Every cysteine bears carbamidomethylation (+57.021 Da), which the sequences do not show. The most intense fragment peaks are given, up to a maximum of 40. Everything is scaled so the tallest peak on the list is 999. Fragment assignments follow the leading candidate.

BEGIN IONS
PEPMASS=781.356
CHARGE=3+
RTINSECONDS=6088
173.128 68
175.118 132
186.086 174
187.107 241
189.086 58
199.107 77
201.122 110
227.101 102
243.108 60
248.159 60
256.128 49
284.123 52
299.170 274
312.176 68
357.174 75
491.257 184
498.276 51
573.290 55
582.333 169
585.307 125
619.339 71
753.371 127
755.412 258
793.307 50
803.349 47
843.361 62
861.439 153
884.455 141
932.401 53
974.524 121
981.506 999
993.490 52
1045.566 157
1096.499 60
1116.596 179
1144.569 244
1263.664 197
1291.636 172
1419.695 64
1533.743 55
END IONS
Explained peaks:
175.118: y1 +R
312.176: y2 +H
498.276: y4 +SV
585.307: y5 +S
755.412: y7 +GL
884.455: y8 +E
981.506: y9 +P
491.257: y9 2+
1144.569: y10 +Y
1291.636: y11 +F
1419.695: y13 +GA
1533.743: y14 +N
187.107: b2 +SV
256.128: b3-H2O
357.174: b4-H2O
173.128: LS-CO internal
189.086: ST internal
199.107: PE-CO internal
201.122: LS internal
227.101: PE internal
243.108: NGA internal
284.123: PEG internal
Call: SVSTMDGMNGAFYPEGLSSVHR (0.99)
PTMs: none | Calculated monoisotopic mass: 2341.0467 Da | Explained intensity: 62% | Bonds covered: 12 of 21

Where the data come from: Taxonomy: Sparus aurata. Sample details: material: skin mucus; treatment: hypoxia. Proteolysis was carried out with trypsin. Instrument of acquisition: Q Exactive.